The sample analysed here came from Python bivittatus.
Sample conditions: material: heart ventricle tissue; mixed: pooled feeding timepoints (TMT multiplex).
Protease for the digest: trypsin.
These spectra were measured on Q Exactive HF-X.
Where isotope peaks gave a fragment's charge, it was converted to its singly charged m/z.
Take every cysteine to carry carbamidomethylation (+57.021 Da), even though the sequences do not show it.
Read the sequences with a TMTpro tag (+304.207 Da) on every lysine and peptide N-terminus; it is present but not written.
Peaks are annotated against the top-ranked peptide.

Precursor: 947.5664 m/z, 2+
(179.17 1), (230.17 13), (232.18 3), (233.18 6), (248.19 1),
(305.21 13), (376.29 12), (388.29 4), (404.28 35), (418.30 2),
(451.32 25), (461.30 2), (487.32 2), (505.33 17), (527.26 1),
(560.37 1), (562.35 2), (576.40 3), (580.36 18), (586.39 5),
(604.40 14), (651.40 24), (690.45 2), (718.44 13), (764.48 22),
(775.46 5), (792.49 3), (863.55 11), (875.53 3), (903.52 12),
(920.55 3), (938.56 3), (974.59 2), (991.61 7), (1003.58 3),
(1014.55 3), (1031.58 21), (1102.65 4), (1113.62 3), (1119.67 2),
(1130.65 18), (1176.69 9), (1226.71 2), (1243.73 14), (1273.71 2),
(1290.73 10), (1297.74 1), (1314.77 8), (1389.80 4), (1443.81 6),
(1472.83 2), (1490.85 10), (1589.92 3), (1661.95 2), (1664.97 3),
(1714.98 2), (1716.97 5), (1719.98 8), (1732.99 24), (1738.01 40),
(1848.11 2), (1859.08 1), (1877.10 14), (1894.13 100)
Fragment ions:
ion	m/z
whole tag	305.21
a1+	376.29
b1+	404.28
y1+	451.32
b2-H2O+	487.32
b2+	505.33
y2-H2O+	562.35
a3+	576.40
y2+	580.36
b3-H2O+	586.39
b3+	604.40
y3+	651.40
a4+	690.45
b4+	718.44
y4+	764.48
b5+	775.46
y5+	863.55
a6+	875.53
b6+	903.52
parent-H2O++	938.56
y6-NH3+	974.59
y6+	991.61
a7+	1003.58
b7-NH3+	1014.55
b7+	1031.58
y7-NH3+	1102.65
b8-NH3+	1113.62
y7+	1119.67
b8+	1130.65
y8+	1176.69
b9-NH3+	1226.71
b9+	1243.73
y9-NH3+	1273.71
y9+	1290.73
b10-NH3+	1297.74
b10+	1314.77
y10+	1389.80
b11+	1443.81
y11-H2O+	1472.83
y11+	1490.85
parent+	1894.13
Call: VTVNGQQVLAEK
Estimated confidence: confident
Elemental formula: C71[13C]14H146N18[15N]4O25
Monoisotopic mass: 1893.1181 Da
Precursor mass error: +0.1 ppm
Bond coverage: 11 of 11
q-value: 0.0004
Precursor neutral mass: 1893.118 Da
Order not fixed by the main ion series: none